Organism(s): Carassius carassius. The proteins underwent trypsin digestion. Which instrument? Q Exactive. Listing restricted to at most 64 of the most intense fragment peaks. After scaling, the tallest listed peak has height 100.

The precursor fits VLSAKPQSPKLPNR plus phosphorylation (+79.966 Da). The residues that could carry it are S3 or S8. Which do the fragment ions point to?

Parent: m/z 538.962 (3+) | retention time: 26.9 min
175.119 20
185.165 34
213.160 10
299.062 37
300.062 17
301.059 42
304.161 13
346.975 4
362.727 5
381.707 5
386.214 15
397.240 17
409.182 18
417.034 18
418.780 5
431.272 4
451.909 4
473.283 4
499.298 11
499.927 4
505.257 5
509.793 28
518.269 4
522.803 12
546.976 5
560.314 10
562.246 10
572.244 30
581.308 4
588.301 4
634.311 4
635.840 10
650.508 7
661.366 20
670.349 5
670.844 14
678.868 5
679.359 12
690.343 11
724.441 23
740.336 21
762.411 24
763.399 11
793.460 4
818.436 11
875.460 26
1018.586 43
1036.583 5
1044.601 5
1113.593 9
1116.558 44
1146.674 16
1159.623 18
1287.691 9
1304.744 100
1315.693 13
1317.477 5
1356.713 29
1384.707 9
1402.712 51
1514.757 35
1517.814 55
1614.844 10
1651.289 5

The site is S8, and the peptide is written VLSAKPQS[Phospho]PKLPNR. Agreement with y9 at 1116.558 and y11 at 1315.693 is found for S8 but not for S3.

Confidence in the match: 99%
Annotation: y1 175.119 | a2 185.165 | b2 213.160 | y3 386.214 | y7-H3PO4++ 397.240 | y4 499.298 | y9-H3PO4++ 509.793 | b7 724.441 | b8-H3PO4 793.460 | y9 1116.558 | y10-H3PO4 1146.674 | y12-H3PO4 1304.744 | y11 1315.693 | y12-H2O 1384.707 | y12 1402.712